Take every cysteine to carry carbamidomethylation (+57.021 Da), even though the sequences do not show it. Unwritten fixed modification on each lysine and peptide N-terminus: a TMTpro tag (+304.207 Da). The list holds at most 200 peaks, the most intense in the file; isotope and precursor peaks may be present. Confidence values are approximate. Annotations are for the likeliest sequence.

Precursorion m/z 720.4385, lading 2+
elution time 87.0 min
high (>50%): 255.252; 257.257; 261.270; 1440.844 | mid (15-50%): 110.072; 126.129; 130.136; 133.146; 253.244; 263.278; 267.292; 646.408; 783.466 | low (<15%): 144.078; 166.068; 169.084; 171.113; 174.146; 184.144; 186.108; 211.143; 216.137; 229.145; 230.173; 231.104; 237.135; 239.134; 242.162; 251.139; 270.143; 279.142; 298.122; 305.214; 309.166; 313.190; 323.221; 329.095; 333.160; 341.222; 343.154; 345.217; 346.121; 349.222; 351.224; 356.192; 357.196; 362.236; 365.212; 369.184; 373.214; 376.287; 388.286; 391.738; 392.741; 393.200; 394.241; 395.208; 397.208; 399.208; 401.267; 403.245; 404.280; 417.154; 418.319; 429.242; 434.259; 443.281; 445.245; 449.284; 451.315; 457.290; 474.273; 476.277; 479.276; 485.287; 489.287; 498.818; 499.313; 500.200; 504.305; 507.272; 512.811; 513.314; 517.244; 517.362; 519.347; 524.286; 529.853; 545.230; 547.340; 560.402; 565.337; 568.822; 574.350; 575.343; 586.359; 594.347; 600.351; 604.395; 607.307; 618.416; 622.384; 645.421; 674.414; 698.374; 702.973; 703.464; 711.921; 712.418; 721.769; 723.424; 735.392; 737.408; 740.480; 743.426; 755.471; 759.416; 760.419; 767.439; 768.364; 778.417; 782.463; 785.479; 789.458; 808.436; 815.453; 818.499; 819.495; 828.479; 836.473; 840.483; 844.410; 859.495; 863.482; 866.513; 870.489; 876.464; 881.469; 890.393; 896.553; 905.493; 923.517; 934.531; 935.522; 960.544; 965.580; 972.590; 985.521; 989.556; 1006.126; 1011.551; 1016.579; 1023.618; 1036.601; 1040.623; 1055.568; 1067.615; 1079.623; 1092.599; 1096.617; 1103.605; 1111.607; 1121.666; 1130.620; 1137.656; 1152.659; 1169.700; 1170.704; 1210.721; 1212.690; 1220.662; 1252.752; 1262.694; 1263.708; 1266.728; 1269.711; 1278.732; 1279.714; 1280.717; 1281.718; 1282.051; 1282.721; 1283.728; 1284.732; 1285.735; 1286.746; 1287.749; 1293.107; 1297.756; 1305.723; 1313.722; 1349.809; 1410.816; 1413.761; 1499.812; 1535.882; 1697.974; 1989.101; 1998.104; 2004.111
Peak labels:
451.32,y1 +K
622.38,y3 +GN
737.41,y4 +D
836.47,y5 +V
923.52,y6 +S
1036.60,y7 +L
404.28,b1 +V
517.36,b2 +L
604.40,b3 +S
703.46,b4 +V
818.50,b5 +D
989.56,b7 +GN
905.49,y6-H2O
376.29,a1
711.92,precursor-NH3^2
305.21,whole tag
126.13,reporter ion
130.14,reporter ion
133.15,reporter ion
Candidate: VLSVDGNK
Reliability: high, 90%
Mods: only the fixed ones; Error: -1.1 ppm; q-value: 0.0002; Stretches of unproven order: G6-N7

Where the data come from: The sample material stems from Cricetulus griseus. The sample: run type: fraction series; strain: CHO-K1 GS; material: cells; extract: tryptic peptides, high pH reversed-phase fraction; fraction: fraction 3. Enzyme used for proteolysis: trypsin. Data acquired on timsTOF Pro.